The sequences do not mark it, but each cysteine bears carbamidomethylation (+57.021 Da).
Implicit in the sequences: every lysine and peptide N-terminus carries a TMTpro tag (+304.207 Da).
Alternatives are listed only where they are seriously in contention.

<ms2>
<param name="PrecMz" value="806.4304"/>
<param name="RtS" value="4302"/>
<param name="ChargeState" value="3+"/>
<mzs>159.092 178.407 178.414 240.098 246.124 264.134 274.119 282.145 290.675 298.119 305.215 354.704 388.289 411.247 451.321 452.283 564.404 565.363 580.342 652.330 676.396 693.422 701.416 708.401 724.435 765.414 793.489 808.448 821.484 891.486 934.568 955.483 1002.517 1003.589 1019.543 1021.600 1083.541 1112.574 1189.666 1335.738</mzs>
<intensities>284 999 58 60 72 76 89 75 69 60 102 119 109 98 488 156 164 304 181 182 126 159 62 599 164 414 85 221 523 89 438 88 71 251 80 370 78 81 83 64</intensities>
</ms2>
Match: AM(+15.99)EIPTTIQCDLCLK [0.90]
Chemical formula: C91[13C]14H179N21[15N]4O32S3
Monoisotopic mass: 2416.2661 Da
Precursor mass error: +1.3 ppm
Matched intensity: 21%
Bonds covered: 6 of 14
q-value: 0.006
Protein match: ATPase MORC2 (MORC2, Q9Y6X9)
Position in protein: 490-504
Precursor neutral mass: 2416.269 Da
Fragment matches: 451.321 -> y1 | 564.404 -> y2 | 724.435 -> y3 | 1112.574 -> y6 | 652.330 -> b3 | 765.414 -> b4 | 701.416 -> b4-CH4SO | 305.215 -> intact tag

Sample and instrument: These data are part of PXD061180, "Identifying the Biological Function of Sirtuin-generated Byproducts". Sample organism: Homo sapiens. Experimental condition: strain: HCT116; material: cell lysate; extract: soluble fraction after 48-58 °C heat gradient; multiplexed treatments: water control, O-acetyl-ADP-ribose, ADP-ribose, nicotinamide, NAD, AMP (1 mM each). Proteolytic enzyme: trypsin. How were the spectra acquired? On Orbitrap Fusion Lumos, using HCD.